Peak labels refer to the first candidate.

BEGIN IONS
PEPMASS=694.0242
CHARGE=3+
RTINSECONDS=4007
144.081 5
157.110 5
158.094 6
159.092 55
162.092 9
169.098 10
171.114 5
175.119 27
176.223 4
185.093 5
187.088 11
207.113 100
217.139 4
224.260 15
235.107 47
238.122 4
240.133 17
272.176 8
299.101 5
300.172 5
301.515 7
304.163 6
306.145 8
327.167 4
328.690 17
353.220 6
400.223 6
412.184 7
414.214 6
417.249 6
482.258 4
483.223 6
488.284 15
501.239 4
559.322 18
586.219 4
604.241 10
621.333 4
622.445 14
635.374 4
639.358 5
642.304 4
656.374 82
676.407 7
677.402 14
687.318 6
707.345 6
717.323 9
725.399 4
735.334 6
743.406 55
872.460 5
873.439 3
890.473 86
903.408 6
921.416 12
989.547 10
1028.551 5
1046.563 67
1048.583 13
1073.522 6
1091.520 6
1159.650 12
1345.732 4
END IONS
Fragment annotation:
| m/z | ion |
|---|---|
| 207.113 | a2 |
| 890.473 | y8 |
| 656.374 | y6 |
| 1046.563 | y10 |
| 743.406 | y7 |
| 159.092 | imm W |
| 235.107 | b2 |
| 175.119 | y1 |
| 559.322 | y5 |
| 240.133 | PAA internal |
| 328.690 | y6(2+) |
| 488.284 | y4 |
| 1159.650 | y11 |
| 921.416 | b9 |
| 989.547 | y9 |
| 169.098 | PA internal |
| 604.241 | b7-18 |
| 717.323 | b8-18 |
| 306.145 | b3 |
| 272.176 | LW-28 internal |
| 903.408 | b9-18 |
| 735.334 | b8 |
| 400.223 | y3-17 |
| 158.094 | y1-17 |
| 353.220 | PAAL internal |
| 1091.520 | b11 |
| 414.214 | GGLW internal |
| 304.163 | y2 |
| 417.249 | y3 |
| 1073.522 | b11-18 |
| 157.110 | y1-18 |
| 1028.551 | y10-18 |
| 185.093 | SP internal |
| 872.460 | y8-18 |
| 300.172 | LW internal |
| 171.114 | GL internal |
| 1345.732 | y12 |
| 327.167 | SPAA internal |
| 725.399 | y7-18 |
| 873.439 | y8-17 |
ID: SFASDGGLWIGVFSPAALER
Confidence: very strong, 99%
Other candidates: none found
Chemical formula: C96H142N24O28; Calculated mass: 2079.0425 Da; Share of listed intensity explained: 82%; Source protein: Phosphoserine aminotransferase (serC, A0ABY6I9B9); Location: 197-216; Observed mass: 2079.051 Da

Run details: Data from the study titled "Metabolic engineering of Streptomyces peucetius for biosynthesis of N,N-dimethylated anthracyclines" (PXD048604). The biological source of the sample is Streptomyces peucetius subsp. caesius. Digestion: trypsin. Fragmentation by HCD; spectra measured on Q Exactive HF.